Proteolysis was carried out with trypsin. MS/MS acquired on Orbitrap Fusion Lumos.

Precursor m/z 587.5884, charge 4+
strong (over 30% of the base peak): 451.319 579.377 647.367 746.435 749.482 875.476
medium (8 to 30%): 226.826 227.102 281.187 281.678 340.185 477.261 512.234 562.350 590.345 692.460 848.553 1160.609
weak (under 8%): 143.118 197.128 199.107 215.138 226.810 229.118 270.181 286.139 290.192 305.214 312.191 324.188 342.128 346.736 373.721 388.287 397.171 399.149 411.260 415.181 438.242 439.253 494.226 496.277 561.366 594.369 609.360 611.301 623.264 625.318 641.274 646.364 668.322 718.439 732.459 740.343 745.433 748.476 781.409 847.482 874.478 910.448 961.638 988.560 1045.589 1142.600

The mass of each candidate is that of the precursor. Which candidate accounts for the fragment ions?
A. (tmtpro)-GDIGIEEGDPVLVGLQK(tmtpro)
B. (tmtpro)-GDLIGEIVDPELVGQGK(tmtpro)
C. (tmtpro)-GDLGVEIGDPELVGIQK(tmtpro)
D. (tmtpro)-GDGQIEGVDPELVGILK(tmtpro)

It is C, (tmtpro)-GDLGVEIGDPELVGIQK(tmtpro). b and y ions with a match: 11 for A, 3 for B, 17 for C and 2 for D.

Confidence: confident
Marked peaks: 199.107 (internal PE-CO), 227.102 (internal PE), 229.118 (internal DL), 270.181 (internal LGV), 281.678 (y2-NH3++), 286.139 (internal DLG), 290.192 (y2++), 305.214 (intact tag), 340.185 (internal PEL), 342.128 (internal DPE), 346.736 (y3++), 399.149 (internal GDPE), 415.181 (internal EIGD), 439.253 (internal PELV), 451.319 (y1), 477.261 (b2), 496.277 (internal PELVG), 561.366 (y2-H2O), 562.350 (a3), 579.377 (y2), 590.345 (b3), 594.369 (y8++), 609.360 (internal PELVGI), 647.367 (b4), 692.460 (y3), 718.439 (a5), 732.459 (y4-NH3), 746.435 (b5), 749.482 (y4), 847.482 (a6), 848.553 (y5), 875.476 (b6), 961.638 (y6), 988.560 (b7), 1045.589 (b8), 1142.600 (b9-H2O), 1160.609 (b9)